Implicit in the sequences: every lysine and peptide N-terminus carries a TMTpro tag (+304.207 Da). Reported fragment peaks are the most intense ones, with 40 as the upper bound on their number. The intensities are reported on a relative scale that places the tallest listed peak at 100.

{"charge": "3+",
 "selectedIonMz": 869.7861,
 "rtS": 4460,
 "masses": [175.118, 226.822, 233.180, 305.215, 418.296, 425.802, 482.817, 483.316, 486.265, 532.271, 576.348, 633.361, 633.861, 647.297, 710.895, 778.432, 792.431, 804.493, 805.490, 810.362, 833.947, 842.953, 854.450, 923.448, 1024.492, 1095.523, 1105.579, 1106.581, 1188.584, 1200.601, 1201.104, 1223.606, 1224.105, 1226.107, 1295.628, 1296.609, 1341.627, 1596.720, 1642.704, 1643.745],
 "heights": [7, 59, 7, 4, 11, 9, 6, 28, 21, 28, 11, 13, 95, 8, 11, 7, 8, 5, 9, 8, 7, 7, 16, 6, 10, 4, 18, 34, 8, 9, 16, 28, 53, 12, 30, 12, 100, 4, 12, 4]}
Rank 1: LKDGEDPGYTLYDLS[+27.9949]ER
ID confidence: 85%
Elemental formula: C103[13C]14H181N23[15N]4O39
Calculated mass: 2606.3361 Da
Precursor error: +0.1 ppm
Share of listed intensity explained: 50%
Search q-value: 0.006
What each peak is:
175.12,y1+ +R
532.27,y4+ +LS[+27.9949]E
647.30,y5+ +D
810.36,y6+ +Y
923.45,y7+ +L
1024.49,y8+ +T
1341.63,y11+ +PGY
1642.70,y14+ +GED
1095.52,y16++ +KD
418.30,b1+ +L
425.80,b2++ +K
483.32,b3++ +D
576.35,b5++ +GE
633.86,b6++ +D
710.90,b8++ +PG
792.43,b9++ +Y
842.95,b10++ +T
833.95,b10-H2O++
305.22,tag ion

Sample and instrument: The sample was digested using trypsin. Note that the instrument was Orbitrap Fusion Lumos.